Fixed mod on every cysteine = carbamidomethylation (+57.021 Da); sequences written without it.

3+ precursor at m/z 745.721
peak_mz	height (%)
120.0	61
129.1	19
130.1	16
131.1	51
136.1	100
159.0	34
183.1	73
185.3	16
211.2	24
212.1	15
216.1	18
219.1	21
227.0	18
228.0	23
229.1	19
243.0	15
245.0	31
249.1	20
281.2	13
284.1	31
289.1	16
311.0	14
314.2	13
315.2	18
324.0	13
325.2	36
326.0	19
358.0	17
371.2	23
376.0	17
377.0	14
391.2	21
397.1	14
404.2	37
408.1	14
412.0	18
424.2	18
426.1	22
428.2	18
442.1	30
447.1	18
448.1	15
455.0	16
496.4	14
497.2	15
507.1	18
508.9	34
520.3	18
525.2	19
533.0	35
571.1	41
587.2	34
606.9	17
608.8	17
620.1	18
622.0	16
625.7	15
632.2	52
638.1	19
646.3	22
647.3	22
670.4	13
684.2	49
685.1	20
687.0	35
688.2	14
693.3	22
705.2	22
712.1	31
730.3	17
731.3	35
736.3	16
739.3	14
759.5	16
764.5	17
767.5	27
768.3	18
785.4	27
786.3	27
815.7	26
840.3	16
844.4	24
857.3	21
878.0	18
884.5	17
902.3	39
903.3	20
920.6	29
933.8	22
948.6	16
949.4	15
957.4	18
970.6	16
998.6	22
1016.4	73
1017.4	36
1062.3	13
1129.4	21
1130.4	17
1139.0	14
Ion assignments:
- 120.0: F immonium
- 131.1: a2
- 136.1: Y immonium
- 159.0: b2
- 228.0: a3
- 284.1: y2
- 371.2: y3
- 442.1: y4
- 508.9: y9 2+
- 571.1: y5
- 684.2: y6
- 685.1: y6 isotope
- 902.3: y8
- 903.3: y8 isotope
- 933.8: y16 2+
- 1016.4: y9
- 1017.4: y9 isotope
- 1129.4: y10
- 1130.4: y10 isotope
Peptide call: SAPLNTVLFYINSMLEASHK, probability 0.99
Monoisotopic mass: 2234.1405 Da | Matched intensity: 30% | Bond coverage: 10 of 19 | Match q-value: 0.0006 | Organism: Drosophila melanogaster | Order not fixed by the main ion series: S1-A2, P3-L4, N5-Y10, S13-M14, H19-K20

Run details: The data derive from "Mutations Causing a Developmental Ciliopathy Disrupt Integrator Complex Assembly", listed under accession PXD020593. Species in the dataset: Drosophila melanogaster and Homo sapiens. Recorded for this sample: strain: S2. Enzymatic digestion was performed using trypsin. These spectra were measured on Orbitrap Fusion. Fragment tolerance: 0.5 m/z.